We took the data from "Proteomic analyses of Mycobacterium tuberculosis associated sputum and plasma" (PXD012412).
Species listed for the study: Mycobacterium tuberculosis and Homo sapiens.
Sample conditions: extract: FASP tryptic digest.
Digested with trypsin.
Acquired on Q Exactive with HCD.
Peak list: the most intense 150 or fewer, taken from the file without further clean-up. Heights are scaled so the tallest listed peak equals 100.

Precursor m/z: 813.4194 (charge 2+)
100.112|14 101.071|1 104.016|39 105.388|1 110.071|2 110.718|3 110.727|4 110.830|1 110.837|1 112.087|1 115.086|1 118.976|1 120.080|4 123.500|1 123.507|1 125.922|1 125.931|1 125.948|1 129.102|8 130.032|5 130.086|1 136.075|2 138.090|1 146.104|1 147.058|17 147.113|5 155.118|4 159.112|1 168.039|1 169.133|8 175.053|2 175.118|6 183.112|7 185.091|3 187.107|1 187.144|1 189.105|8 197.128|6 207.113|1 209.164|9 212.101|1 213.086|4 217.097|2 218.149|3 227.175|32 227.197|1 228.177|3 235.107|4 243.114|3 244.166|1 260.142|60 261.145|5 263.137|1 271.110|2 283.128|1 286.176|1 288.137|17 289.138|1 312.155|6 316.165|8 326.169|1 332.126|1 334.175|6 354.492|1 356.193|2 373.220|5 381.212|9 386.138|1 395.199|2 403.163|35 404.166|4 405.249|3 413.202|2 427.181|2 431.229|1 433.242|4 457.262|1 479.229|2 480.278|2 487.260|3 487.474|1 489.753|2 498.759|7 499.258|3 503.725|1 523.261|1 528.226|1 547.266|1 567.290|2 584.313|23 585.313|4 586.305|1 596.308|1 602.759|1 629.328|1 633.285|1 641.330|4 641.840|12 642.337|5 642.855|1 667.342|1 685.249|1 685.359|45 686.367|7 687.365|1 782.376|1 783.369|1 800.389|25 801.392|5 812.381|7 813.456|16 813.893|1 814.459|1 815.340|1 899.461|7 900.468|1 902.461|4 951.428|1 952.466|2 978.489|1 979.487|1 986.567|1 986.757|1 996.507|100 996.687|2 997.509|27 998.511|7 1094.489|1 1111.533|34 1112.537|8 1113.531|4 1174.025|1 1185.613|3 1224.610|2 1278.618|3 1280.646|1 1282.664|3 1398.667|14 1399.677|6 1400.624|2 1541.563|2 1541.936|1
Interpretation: GIKCLDPVDTPNPTR
Certainty: confident
Precursor mass error: -0.0 ppm
Share of listed intensity explained: 42%
Bond coverage: 10 of 14
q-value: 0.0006
Protein match: Antileukoproteinase (SLPI, P03973)
Residues: 69-83
Organism: Homo sapiens
Observed mass: 1624.824 Da
Specificity: one end was not made by the enzyme
Residues the ladder does not order: G1-C4, P13-T14
Identified fragments: 175.118 is y1 +R | 373.220 is y3 +PT | 487.260 is y4 +N | 584.313 is y5 +P | 685.359 is y6 +T | 800.389 is y7 +D | 899.461 is y8 +V | 996.507 is y9 +P | 498.759 is y9^2+ | 1111.533 is y10 +D | 1224.610 is y11 +L | 356.193 is y3-NH3 | 567.290 is y5-NH3 | 667.342 is y6-H2O | 782.376 is y7-H2O | 783.369 is y7-NH3 | 978.489 is y9-H2O | 489.753 is y9-H2O^2+ | 547.266 is y10-H2O^2+ | 312.155 is DPV internal | 326.169 is LDP internal | 332.126 is CLD internal | 413.202 is PVDT internal | 427.181 is DPVD internal | 112.087 is immonium R-NH3 | 499.258 is y9^2+ iso1 | 585.313 is y5 iso1 | 686.367 is y6 iso1 | 687.365 is y6 iso2 | 801.392 is y7 iso1 | 900.468 is y8 iso1 | 979.487 is y9-H2O iso1 | 997.509 is y9 iso1 | 998.511 is y9 iso2 | 1112.537 is y10 iso1 | 1113.531 is y10 iso2